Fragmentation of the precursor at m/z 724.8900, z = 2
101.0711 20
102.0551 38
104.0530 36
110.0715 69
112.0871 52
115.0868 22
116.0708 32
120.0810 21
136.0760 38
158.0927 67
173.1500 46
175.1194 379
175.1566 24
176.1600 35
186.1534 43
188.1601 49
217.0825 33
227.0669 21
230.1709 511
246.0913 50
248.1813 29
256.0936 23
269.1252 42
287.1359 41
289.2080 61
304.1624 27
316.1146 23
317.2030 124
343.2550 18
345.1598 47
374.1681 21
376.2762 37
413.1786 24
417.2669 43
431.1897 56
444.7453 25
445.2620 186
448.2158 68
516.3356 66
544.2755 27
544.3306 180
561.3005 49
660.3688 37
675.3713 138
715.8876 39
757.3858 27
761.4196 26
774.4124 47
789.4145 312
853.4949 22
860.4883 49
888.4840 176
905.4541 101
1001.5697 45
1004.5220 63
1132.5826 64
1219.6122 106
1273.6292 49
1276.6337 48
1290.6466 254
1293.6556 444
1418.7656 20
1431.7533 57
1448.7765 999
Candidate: (tmt)-SQVMNVIGSER (almost certain, 99%)
Mods: a TMT 6/10/11-plex tag on the N-terminus | Matched intensity: 73% | Cleavages seen: 9 of 10 | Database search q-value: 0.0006 | Taxon: Homo sapiens | Neutral mass: 1447.765 Da
Labelled peaks:
precursor: 1448.7765
whole tag: 230.1709
y_1: 175.1194
b_5: 789.4145
b_2: 445.2620
b_3: 544.3306
b_6: 888.4840
b_4: 675.3713
b_1: 317.2030
y_8: 905.4541
y_4: 448.2158
y_1-17: 158.0927
a_3: 516.3356
y_10: 1132.5826
y_9: 1004.5220
a_1: 289.2080
y_4-17: 431.1897
imm(R-17): 112.0871
int(MN): 246.0913
y_5: 561.3005
a_6: 860.4883
int(VMN): 345.1598
y_7: 774.4124
b_7: 1001.5697
a_2: 417.2669
y_2-17: 287.1359
precursor-18^2+: 715.8876
imm(E): 102.0551
y_6: 660.3688
imm(M): 104.0530
int(SE): 217.0825
y_7-17: 757.3858
y_2: 304.1624
y_5-17: 544.2755
a_5: 761.4196
y_3-17: 374.1681
imm(Q): 101.0711

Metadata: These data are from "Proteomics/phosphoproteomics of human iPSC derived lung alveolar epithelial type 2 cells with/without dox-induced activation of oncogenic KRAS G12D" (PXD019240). The sample is from Homo sapiens. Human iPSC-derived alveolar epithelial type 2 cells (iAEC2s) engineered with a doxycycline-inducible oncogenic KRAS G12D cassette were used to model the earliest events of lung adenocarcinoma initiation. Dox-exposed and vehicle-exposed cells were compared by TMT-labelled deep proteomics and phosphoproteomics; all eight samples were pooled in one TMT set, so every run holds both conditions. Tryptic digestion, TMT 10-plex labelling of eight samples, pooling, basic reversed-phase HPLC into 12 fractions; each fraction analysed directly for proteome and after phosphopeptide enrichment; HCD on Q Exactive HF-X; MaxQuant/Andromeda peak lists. Conditions of this sample: strain: iPSC line with NKX2-1 GFP and SFTPC tdTomato reporters; material: iPSC-derived alveolar epithelial type 2 cells; genotype: doxycycline-inducible KRAS G12D in AAVS1; extract: whole proteome; tmt mix: doxycycline vs vehicle. The peptides come from proteins digested with trypsin. MS/MS acquired on Q Exactive HF-X. Charge deconvolution was applied to those fragments whose charge was readable.